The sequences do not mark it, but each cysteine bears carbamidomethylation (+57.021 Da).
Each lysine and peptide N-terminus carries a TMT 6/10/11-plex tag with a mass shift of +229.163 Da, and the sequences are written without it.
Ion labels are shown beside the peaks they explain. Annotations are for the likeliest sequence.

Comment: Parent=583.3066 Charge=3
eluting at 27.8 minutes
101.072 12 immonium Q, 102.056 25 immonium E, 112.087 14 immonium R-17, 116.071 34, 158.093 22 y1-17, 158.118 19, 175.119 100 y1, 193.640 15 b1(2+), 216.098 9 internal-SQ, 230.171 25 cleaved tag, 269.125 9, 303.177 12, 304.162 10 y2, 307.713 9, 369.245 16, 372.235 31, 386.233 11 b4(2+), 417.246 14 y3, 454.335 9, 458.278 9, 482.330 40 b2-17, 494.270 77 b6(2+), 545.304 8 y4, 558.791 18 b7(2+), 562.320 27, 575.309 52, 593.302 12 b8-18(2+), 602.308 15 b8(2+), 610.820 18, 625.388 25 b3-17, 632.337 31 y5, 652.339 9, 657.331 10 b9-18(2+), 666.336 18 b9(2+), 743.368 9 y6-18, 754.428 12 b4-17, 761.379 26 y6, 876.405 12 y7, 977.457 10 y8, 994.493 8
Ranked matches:
1. RLE[Methyl]ETDESQLER (confidence 0.70)
2. RLEE[Methyl]TDESQLER (confidence 0.20)
Too few site-determining ions to place the modification firmly.
Protein's organism: Mus musculus

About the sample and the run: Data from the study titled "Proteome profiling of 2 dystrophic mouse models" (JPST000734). The sample was obtained from Mus musculus. Experimental condition: strain: C57BL/6 background; material: tibialis anterior muscle; health: mixed: healthy and Duchenne muscular dystrophy models; time: 16 weeks of age; multiplexed genotypes: wild type, mdx, mdx52 (3 mice each); fraction: IEF fraction 46. The peptides come from proteins digested with trypsin. Run on Q Exactive, fragmented with HCD.